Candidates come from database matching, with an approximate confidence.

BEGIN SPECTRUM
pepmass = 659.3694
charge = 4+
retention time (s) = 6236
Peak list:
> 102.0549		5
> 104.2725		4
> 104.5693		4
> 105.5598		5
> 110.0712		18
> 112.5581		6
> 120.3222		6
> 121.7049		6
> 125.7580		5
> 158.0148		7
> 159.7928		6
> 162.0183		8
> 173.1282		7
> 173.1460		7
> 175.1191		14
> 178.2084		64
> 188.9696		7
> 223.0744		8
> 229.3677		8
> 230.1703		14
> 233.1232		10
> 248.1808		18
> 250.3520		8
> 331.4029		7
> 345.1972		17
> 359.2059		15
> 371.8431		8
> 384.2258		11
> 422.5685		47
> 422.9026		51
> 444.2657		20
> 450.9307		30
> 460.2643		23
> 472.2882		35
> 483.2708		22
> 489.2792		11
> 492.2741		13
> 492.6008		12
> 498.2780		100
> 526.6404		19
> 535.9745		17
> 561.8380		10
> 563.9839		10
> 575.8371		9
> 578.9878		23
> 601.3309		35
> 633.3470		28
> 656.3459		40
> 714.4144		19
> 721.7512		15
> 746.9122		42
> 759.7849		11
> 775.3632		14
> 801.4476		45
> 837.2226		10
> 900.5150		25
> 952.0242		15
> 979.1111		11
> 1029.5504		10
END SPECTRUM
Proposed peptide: [TMT6plex]-DVPDHK[TMT6plex]DLNLEVSIELPSR - 99%
Modified residues: a TMT 6/10/11-plex tag on the N-terminus and a TMT 6/10/11-plex tag on K6
Molecular formula: C110[13C]8H194N28[15N]2O37
Calculated mass: 2633.4430 Da
Precursor mass error: +2.1 ppm
Explained intensity: 63%
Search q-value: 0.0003
Protein match: Complement C3 (C3, A0ABI8ASK7)
Protein's organism: Felis catus
Fragment matches: 175.12 is y1 | 359.21 is y3 | 472.29 is y4 | 601.33 is y5 | 714.41 is y6 | 801.45 is y7 | 900.52 is y8 | 1029.55 is y9 | 345.20 is b1 | 444.27 is b2 | 656.35 is b4 | 575.84 is b6^2 | 384.23 is b6^3 | 633.35 is b7^2 | 422.57 is b7^3 | 460.26 is b8^3 | 746.91 is b9^2 | 498.28 is b9^3 | 535.97 is b10^3 | 578.99 is b11^3 | 952.02 is b13-H2O^2 | 102.05 is imm. E | 110.07 is imm. H | 230.17 is tag ion | 422.90 is b7^3 isotope

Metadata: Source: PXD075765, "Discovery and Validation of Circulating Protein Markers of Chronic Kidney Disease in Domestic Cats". The sample originates from Felis catus. Proteolysis: trypsin. The mass spectrometer used for acquisition was Orbitrap Fusion Lumos.